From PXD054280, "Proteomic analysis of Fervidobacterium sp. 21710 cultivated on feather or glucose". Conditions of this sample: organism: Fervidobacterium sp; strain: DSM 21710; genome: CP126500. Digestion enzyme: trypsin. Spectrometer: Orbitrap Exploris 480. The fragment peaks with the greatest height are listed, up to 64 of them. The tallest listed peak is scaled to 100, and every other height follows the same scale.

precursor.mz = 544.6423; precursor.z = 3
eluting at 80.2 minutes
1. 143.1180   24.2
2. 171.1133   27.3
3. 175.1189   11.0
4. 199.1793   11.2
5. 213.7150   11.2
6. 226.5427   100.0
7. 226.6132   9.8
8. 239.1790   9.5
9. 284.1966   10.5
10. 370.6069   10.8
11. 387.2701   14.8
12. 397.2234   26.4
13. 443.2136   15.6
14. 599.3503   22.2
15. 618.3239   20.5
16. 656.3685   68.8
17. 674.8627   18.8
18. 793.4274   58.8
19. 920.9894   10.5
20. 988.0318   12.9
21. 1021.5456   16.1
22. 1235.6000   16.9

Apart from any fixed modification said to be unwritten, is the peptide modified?
No, none to report.

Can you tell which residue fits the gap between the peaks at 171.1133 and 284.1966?
Subtraction gives 113.0833, which matches the residue mass of leucine or isoleucine (L/I) (113.0841).

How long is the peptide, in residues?
Its length is 15 residues.

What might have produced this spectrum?
IGLLDVDIHGPDIVR 0.99

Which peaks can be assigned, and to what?
175.1189 is y1, 387.2701 is y3, 599.3503 is y5, 656.3685 is y6, 793.4274 is y7, 397.2234 is y7^2, 1021.5456 is y9, 618.3239 is y11^2, 674.8627 is y12^2, 171.1133 is b2, 284.1966 is b3, 143.1180 is a2, 443.2136 is internal-LDVD

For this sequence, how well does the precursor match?
Compared with the calculated m/z (544.6420), the error amounts to +0.5 ppm.

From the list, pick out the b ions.
b2 and b3.

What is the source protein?
Iron-sulfur cluster carrier protein (JM64_04265, A0A172T2T2, Fervidobacterium pennivorans), residues 53 to 67; number of other genes with the same peptide: 1.